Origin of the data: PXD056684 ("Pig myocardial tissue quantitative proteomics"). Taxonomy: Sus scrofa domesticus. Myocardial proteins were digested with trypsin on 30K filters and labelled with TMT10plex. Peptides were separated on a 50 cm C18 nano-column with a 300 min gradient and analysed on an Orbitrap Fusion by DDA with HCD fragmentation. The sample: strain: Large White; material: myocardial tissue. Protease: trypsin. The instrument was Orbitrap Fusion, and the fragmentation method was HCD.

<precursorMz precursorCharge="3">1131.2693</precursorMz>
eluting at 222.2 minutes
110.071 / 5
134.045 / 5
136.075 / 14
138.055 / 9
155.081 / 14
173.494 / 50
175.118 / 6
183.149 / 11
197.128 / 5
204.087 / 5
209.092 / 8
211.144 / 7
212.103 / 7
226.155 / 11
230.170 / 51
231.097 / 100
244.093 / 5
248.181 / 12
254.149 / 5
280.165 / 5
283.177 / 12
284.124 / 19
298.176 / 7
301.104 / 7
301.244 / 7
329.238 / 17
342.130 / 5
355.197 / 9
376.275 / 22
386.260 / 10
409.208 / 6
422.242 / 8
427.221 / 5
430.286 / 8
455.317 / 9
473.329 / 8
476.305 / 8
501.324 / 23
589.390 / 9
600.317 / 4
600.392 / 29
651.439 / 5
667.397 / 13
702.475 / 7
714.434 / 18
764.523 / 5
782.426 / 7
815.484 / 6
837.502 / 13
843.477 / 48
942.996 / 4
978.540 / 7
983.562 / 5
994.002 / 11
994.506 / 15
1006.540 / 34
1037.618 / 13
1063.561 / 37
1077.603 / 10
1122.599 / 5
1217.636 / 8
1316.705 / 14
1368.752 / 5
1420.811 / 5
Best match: (+229.16)-VTAVNEYGPGVPADVPK(+229.16)PVLASDPLSEPD
Estimated confidence: 0.90
Molecular formula: C147[13C]8H245N33[15N]2O49
Calculated monoisotopic mass: 3390.7964 Da
Intensity explained: 66%
Precursor neutral mass: 3390.786 Da
Specificity: one end was not made by the enzyme
Peak labels: 134.05: y1, 136.08: immonium Y, 155.08: internal GP, 183.15: internal PL-CO, 197.13: internal VP, 211.14: internal PL, 212.10: internal GPG, 230.17: cleaved tag, 231.10: y2, 244.09: internal NE, 254.15: internal PGV, 280.17: internal PLS-H2O, 284.12: internal PAD, 298.18: internal PLS, 301.24: a1, 329.24: b1, 342.13: y3-H2O, 422.24: internal PGVPA, 427.22: internal PLSE, 430.29: b2, 455.32: internal PK(+229.16), 473.33: a3, 501.32: b3, 600.39: b4, 651.44: internal VPK(+229.16)P, 714.43: b5, 764.52: internal PK(+229.16)PVL, 815.48: a6, 837.50: internal PADVPK(+229.16), 843.48: b6, 978.54: a7, 1006.54: b7, 1063.56: b8, 1217.64: b10, 1316.71: b11